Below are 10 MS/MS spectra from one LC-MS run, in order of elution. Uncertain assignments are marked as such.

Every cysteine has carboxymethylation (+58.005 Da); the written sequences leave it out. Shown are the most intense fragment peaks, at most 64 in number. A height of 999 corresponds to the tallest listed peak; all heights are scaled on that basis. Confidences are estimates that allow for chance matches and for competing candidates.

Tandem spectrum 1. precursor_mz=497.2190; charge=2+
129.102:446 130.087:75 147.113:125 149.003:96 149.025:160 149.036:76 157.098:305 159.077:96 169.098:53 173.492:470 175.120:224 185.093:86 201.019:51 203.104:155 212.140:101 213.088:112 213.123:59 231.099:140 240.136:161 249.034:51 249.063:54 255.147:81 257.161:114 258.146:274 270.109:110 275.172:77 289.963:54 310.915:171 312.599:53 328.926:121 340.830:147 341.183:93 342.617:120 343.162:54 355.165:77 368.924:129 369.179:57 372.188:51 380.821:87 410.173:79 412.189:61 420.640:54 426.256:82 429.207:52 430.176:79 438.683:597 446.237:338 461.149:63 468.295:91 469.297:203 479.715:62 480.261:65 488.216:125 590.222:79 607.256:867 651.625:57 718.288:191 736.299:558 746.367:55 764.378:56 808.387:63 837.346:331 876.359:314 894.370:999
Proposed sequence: VGTECGNQK
Est. probability: 99%
Cleavages seen: 7 of 8
Species: Homo sapiens
Ion assignments: 129.102 is a(2)+; 130.087 is y(1)-NH3+; 147.113 is y(1)+; 157.098 is b(2)+; 159.077 is int GT; 203.104 is int TE-CO; 213.088 is int TE-H2O; 231.099 is int TE; 240.136 is b(3)-H2O+; 257.161 is y(2)-H2O+; 258.146 is b(3)+; 275.172 is y(2)+; 369.179 is b(4)-H2O+; 372.188 is y(3)-NH3+; 410.173 is y(7)-H2O++; 429.207 is y(4)-NH3+; 438.683 is y(8)-H2O++; 446.237 is y(4)+; 461.149 is int CGNQ; 488.216 is precursor-H2O++; 590.222 is y(5)-NH3+; 607.256 is y(5)+; 718.288 is y(6)-H2O+; 736.299 is y(6)+; 837.346 is y(7)+; 876.359 is y(8)-H2O+; 894.370 is y(8)+

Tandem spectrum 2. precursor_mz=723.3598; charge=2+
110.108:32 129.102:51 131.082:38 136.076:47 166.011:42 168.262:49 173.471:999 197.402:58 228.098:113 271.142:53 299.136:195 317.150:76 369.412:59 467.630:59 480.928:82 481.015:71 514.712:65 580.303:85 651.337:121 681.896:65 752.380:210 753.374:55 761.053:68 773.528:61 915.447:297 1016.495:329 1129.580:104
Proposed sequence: SASALTYTASSTSAK
Est. probability: 90%
Cleavages seen: 6 of 14
Species: Homo sapiens
Ion assignments: 129.102 is y(1)-H2O+; 131.082 is a(2)+; 136.076 is imm(Y); 228.098 is b(3)-H2O+; 299.136 is b(4)-H2O+; 317.150 is b(4)+; 580.303 is y(6)+; 651.337 is y(7)+; 752.380 is y(8)+; 915.447 is y(9)+; 1016.495 is y(10)+; 1129.580 is y(11)+

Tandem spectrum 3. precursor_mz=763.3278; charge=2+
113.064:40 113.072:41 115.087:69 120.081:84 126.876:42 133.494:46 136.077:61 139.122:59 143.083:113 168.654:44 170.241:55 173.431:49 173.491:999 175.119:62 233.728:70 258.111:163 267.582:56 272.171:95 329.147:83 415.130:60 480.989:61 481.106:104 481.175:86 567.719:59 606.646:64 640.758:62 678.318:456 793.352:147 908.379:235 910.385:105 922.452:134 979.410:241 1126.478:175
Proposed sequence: AAAGEFADDPCSSVK
Est. probability: 90%
Cleavages seen: 6 of 14
Species: Homo sapiens
Ion assignments: 115.087 is a(2)+; 120.081 is imm(F); 143.083 is b(2)+; 258.111 is int AGE; 329.147 is int AAGE; 678.318 is y(6)+; 793.352 is y(7)+; 908.379 is y(8)+; 979.410 is y(9)+; 1126.478 is y(10)+

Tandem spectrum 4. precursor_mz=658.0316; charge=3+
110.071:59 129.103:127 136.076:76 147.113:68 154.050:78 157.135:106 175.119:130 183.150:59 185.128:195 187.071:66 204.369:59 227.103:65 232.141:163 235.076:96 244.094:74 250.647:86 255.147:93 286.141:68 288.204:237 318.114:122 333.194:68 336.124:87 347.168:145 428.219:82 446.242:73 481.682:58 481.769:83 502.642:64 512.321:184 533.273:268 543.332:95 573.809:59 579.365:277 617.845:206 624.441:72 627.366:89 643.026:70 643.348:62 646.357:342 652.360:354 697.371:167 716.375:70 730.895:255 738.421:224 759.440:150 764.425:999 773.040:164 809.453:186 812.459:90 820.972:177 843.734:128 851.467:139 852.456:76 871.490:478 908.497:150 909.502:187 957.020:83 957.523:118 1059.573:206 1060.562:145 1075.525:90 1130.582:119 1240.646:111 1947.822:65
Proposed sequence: RLLEPEAPGLCRPPLPR
Est. probability: 90%
Cleavages seen: 6 of 16
Species: Homo sapiens
Ion assignments: 175.119 is y(1)+; 255.147 is y(2)-NH3+; 512.321 is b(4)+; 573.809 is y(10)-NH3++; 579.365 is y(5)+; 617.845 is y(11)++; 652.360 is precursor-NH3+++; 697.371 is b(12)++; 730.895 is y(13)++; 738.421 is b(6)+; 809.453 is b(7)+; 908.497 is y(16)++; 1059.573 is b(10)-NH3+

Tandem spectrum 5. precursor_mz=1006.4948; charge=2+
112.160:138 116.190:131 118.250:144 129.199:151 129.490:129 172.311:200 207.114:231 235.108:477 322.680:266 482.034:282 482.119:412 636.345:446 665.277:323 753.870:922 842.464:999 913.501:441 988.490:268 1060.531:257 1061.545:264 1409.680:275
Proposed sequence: SFIGTPYWM(+15.99)APEVAAVEK
Est. probability: 90%
Cleavages seen: 6 of 17
Species: Homo sapiens
Ion assignments: 207.114 is a(2)+; 235.108 is b(2)+; 665.277 is int PYWM(+15.99)A; 753.870 is y(13)++; 842.464 is y(8)+; 913.501 is y(9)+; 1060.531 is y(10)+; 1409.680 is y(12)+

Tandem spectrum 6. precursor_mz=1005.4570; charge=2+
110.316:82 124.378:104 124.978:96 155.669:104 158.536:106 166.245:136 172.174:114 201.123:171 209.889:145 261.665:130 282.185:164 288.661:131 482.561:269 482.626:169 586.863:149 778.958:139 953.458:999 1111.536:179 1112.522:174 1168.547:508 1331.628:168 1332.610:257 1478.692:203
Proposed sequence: LSVACFYGGTPYGGQFER
Est. probability: 90%
Cleavages seen: 6 of 17
Species: Homo sapiens
Ion assignments: 201.123 is b(2)+; 282.185 is b(3)-H2O+; 953.458 is y(8)+; 1111.536 is y(10)+; 1168.547 is y(11)+; 1331.628 is y(12)+; 1478.692 is y(13)+

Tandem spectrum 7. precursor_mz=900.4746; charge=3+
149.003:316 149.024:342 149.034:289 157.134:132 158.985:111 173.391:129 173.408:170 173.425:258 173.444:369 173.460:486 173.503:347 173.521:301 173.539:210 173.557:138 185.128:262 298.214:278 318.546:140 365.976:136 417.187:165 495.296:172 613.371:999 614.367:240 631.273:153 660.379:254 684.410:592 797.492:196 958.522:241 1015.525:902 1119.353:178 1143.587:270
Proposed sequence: AILFSQPLQITDTQQGCIAPVELR
Est. probability: 90%
Cleavages seen: 9 of 23
Species: Homo sapiens
Ion assignments: 157.134 is a(2)+; 185.128 is b(2)+; 298.214 is b(3)+; 613.371 is y(5)+; 660.379 is b(6)+; 684.410 is y(6)+; 797.492 is y(7)+; 958.522 is y(8)+; 1015.525 is y(9)+; 1143.587 is y(10)+

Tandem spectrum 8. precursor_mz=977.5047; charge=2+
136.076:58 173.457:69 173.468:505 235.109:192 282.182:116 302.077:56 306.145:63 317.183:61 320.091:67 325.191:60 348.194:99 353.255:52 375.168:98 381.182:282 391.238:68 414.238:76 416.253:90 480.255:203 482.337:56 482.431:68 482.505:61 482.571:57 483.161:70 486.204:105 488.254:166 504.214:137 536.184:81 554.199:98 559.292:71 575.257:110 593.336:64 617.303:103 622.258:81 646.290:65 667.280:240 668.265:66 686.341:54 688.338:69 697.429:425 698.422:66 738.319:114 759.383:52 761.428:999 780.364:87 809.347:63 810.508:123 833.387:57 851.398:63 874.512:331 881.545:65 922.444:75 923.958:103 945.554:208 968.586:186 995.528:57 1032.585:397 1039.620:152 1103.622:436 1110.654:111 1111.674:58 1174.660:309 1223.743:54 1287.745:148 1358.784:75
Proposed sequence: YAICSALAASALPALVM(+15.99)SK
Est. probability: 99%
Cleavages seen: 13 of 18
Species: Homo sapiens
Ion assignments: 136.076 is imm(Y); 235.109 is b(2)+; 282.182 is int ALP; 317.183 is y(3)-CH4SO+; 320.091 is int CSA; 348.194 is b(3)+; 381.182 is y(3)+; 416.253 is y(4)-CH4SO+; 480.255 is y(4)+; 593.336 is y(5)+; 667.280 is b(6)+; 697.429 is y(7)-CH4SO+; 761.428 is y(7)+; 780.364 is b(7)+; 833.387 is b(8)-H2O+; 851.398 is b(8)+; 874.512 is y(8)+; 881.545 is y(9)-CH4SO+; 922.444 is b(9)+; 945.554 is y(9)+; 968.586 is y(10)-CH4SO+; 1032.585 is y(10)+; 1039.620 is y(11)-CH4SO+; 1103.622 is y(11)+; 1110.654 is y(12)-CH4SO+; 1174.660 is y(12)+; 1223.743 is y(13)-CH4SO+; 1287.745 is y(13)+; 1358.784 is y(14)+

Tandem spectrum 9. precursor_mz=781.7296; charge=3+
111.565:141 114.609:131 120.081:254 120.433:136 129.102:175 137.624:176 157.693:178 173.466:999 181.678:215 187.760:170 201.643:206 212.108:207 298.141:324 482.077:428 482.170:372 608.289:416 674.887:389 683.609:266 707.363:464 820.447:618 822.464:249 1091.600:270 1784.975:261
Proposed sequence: DSIYSLAM(+15.99)NQLGTIIVSGSTEK
Est. probability: 60%
Ion assignments: 129.102 is y(1)-H2O+; 298.141 is b(3)-H2O+; 608.289 is y(6)+; 707.363 is y(7)+; 820.447 is y(8)+; 1091.600 is y(11)+

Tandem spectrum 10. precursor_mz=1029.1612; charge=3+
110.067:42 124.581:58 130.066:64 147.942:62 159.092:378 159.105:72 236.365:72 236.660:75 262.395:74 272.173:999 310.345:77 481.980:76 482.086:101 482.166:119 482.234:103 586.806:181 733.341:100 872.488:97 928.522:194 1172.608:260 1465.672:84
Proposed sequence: IPIIVGDYGPM(+15.99)WVYPTSTFDCVVADPR
Est. probability: 60%
Ion assignments: 159.092 is imm(W); 272.173 is y(2)+; 733.341 is y(13)++; 928.522 is b(9)+; 1172.608 is b(11)+; 1465.672 is y(13)+

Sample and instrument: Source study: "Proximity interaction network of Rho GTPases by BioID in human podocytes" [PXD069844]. The origin of the sample is Homo sapiens. Conditions of this sample: material: immortalized podocytes, streptavidin pulldown; treatment: BioID bait Rac1; genotype: wild type. Protease: trypsin. Mass spectrometer used: Orbitrap Fusion.